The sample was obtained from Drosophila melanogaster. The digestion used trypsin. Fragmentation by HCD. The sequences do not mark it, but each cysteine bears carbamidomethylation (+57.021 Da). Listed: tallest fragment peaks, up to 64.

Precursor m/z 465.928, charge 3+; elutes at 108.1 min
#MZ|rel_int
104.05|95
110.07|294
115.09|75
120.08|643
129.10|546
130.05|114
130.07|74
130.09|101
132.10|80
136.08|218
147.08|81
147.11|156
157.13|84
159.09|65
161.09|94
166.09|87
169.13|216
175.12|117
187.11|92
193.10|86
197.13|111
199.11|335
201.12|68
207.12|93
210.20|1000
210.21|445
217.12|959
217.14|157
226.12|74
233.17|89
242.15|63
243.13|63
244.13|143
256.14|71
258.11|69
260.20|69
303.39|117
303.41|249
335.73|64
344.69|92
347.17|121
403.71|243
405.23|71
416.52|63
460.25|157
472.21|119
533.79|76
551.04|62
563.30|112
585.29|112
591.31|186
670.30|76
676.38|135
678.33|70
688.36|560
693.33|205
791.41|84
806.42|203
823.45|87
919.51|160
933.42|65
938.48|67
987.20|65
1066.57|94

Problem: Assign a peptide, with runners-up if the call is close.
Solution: KDPNTHLIFLPT
P(correct): 99%

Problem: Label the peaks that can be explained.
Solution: imm. H = 110.07 | imm. F = 120.08 | y2-H2O = 199.11 | y2 = 217.12 | b2-H2O = 226.12 | b2 = 244.13 | b6++ = 347.17 | b7++ = 403.71 | b8++ = 460.25 | b9++ = 533.79 | int. PNTHL = 563.30 | int. PNTHLI = 676.38 | b6 = 693.33 | b7 = 806.42 | b8 = 919.51 | b9 = 1066.57